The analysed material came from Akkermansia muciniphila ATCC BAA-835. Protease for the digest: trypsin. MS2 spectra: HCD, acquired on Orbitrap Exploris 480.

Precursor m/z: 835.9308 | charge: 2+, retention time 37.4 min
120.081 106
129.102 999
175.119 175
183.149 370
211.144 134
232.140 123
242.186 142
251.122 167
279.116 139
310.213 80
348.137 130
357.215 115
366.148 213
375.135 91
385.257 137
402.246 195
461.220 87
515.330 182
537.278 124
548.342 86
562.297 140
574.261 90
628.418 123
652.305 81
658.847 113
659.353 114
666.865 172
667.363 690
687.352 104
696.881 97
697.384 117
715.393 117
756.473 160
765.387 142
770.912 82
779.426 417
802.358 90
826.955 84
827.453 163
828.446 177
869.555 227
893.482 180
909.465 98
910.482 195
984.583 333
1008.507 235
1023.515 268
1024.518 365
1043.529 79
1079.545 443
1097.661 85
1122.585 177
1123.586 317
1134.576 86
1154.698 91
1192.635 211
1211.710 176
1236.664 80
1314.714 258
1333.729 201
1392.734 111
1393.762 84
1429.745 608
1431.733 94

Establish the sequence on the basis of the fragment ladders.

At charge 2+, a precursor m/z of 835.9308 gives a neutral mass of 1669.847 Da.

Reading the y ions from the C-terminus, with water plus a proton (19.018) as the start:
y1 175.119: +156.101 = R
y(n) 537.278: +362.159 = residues left unassigned
y(n) 652.305: +115.027 = D
y(n) 765.387: +113.082 = L/I
y(n) 893.482: +128.095 = K
y(n) 1008.507: +115.025 = D
y(n) 1079.545: +71.038 = A
y(n) 1192.635: +113.090 = L/I
y(n) 1392.734: +200.099 = a gap, perhaps A + E, or L/I + S, or T + V
Step from the last y ion to MH+: 278.12 = a gap, perhaps F + M

The b ions, taken from the N-terminus, build up from a proton (1.007):
b2 279.116: +278.109 = a gap, perhaps D + Y, or F + M
b3 366.148: +87.032 = S
b(n) 1134.576: +768.428 = residues left unassigned

Joining the ladders at b 366.148 and y 1192.635: 113.08 = L/I

From these steps alone: [278.109]SLLADKLD[362.159]R. L = Leu or Ile.

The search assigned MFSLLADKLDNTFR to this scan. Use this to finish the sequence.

MF weighs 278.109, for the gap of 278.109.
NTF weighs 362.159, for the gap of 362.159.
Total: 1669.850 Da calculated, 1669.847 Da from the precursor.

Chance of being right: 99%
Peak identities:
- y(1), 175.119
- y(4), 537.278
- y(5), 652.305
- y(6), 765.387
- y(7), 893.482
- y(8), 1008.507
- y(9), 1079.545
- y(10), 1192.635
- y(12), 1392.734
- y(12) 2+, 696.881
- b(2), 279.116
- b(3), 366.148
- b(10), 1134.576
- b(3)-H2O, 348.137
- b(4)-H2O, 461.220
- a(2), 251.122
- int DKL, 357.215
- imm F, 120.081
- y(12) 2+ 13C, 697.384